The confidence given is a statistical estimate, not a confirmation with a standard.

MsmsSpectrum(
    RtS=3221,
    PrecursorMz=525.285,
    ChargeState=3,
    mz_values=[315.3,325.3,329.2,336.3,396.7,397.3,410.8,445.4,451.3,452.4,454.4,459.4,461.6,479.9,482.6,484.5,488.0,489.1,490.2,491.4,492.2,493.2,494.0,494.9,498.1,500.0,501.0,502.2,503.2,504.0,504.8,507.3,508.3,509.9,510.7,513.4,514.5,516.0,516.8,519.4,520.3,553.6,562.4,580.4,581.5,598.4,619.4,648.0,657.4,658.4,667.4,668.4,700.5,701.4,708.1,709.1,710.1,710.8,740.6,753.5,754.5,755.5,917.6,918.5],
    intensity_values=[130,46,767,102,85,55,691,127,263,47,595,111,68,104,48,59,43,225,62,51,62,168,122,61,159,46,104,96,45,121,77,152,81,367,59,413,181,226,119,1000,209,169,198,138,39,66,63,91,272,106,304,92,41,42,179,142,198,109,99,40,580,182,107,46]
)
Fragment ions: 451.3 y1, 580.4 y2, 667.4 y3, 754.5 y4, 917.6 y5, 459.4 y5^2+, 657.4 b3, 329.2 b3^2+, 410.8 b4^2+, 454.4 b5^2+, 498.1 b6^2+, 445.4 b5-H2O^2+, 562.4 b7^2+ or y2-H2O, 519.4 parent-H2O^3+, 452.4 y1 13C, 581.5 y2 13C, 658.4 b3 13C, 668.4 y3 13C, 755.5 y4 13C, 918.5 y5 13C
Peptide call: [TMTpro]-SQHYSSEK[TMTpro] [98%]
Mods: a TMTpro tag on the N-terminus and a TMTpro tag on K8
Elemental formula: C56[13C]14H110N14[15N]4O22
Calculated mass: 1572.8393 Da
Share of listed intensity explained: 54%
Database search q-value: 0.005
From protein: Monocarboxylate transporter 1 (SLC16A1, P53985)
Position in protein: 290-297
Precursor neutral mass: 1572.833 Da
Residues the ladder does not order: S1-H3

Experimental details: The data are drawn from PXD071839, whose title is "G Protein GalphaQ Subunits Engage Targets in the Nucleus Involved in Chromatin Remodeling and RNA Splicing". Origin (species): Homo sapiens. Experimental condition: strain: HEK293A; material: cells; extract: streptavidin pulldown of biotinylated proteins; multiplexed conditions: Galphaq(Q209L)-TurboID, Galphaq(wild type)-TurboID, TurboID-CaaX control. For digestion, trypsin was used. Tandem mass spectra were obtained on Orbitrap Fusion by means of CID fragmentation. Fragment tolerance: 0.5 m/z.